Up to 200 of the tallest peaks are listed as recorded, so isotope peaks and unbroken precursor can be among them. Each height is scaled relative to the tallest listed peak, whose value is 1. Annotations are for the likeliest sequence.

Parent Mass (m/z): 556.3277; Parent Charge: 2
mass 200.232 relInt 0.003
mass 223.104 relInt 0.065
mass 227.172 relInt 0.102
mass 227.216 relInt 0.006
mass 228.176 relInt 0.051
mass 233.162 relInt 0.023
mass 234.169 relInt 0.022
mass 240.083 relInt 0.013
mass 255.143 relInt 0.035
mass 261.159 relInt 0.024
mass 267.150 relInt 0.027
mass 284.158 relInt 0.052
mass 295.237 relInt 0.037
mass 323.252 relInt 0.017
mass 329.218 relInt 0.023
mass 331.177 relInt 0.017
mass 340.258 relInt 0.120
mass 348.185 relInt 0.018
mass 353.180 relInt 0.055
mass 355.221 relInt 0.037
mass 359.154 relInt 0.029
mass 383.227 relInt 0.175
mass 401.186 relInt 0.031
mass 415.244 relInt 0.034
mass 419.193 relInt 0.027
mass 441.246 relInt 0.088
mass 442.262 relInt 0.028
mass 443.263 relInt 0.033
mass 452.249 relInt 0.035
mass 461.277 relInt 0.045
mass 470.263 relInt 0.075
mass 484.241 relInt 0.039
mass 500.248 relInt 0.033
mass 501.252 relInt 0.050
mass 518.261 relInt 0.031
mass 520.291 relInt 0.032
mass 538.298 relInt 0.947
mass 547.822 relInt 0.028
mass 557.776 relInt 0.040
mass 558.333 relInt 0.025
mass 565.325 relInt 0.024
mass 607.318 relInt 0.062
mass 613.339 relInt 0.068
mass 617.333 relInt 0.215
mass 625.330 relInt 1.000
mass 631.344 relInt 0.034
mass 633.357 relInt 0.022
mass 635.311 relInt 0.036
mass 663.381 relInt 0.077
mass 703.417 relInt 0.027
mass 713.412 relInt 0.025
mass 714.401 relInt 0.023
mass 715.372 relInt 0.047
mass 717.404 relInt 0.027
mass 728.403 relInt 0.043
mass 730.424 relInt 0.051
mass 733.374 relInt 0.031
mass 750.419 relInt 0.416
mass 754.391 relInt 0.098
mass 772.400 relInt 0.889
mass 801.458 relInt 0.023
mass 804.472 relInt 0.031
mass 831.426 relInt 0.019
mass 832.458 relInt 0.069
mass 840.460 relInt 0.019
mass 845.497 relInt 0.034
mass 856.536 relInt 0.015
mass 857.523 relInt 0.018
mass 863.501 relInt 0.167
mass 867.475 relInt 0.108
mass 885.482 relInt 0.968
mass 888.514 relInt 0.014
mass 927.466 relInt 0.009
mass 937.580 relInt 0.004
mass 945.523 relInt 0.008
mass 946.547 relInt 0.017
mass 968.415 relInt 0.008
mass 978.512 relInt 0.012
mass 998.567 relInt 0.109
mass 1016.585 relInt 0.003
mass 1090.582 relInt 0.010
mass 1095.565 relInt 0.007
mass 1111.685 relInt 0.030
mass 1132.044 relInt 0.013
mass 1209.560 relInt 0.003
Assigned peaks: 255.143 is y2 +VH | 441.246 is y4 +SV | 538.298 is y5 +P | 625.330 is y6 +S | 772.400 is y7 +F | 885.482 is y8 +L | 998.567 is y9 +L | 340.258 is b3 +LLL | 520.291 is y5-H2O | 607.318 is y6-H2O | 754.391 is y7-H2O | 867.475 is y8-H2O | 233.162 is internal-LF-CO | 261.159 is internal-LF | 383.227 is internal-PSVV | 419.193 is internal-FSPS | 461.277 is internal-LLFS
Possible sequences:
1. LLLFSPSVVH, 99%
Modified residues: none
Chemical formula: C54H86N12O13
Calculated mass: 1110.6437 Da
Mass error: -2.6 ppm
Bond coverage: 7 of 9
Neutral mass: 1110.641 Da
Cleavage: one end was not made by the enzyme
Order taken from the database: S7-V8, V9-H10

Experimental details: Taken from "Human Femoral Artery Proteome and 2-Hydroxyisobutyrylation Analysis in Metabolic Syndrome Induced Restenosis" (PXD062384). Sample origin: Homo sapiens. The sample was digested using trypsin. Source instrument: timsTOF Pro. Fragment m/z values are singly charged equivalents where a charge could be assigned, and as recorded otherwise.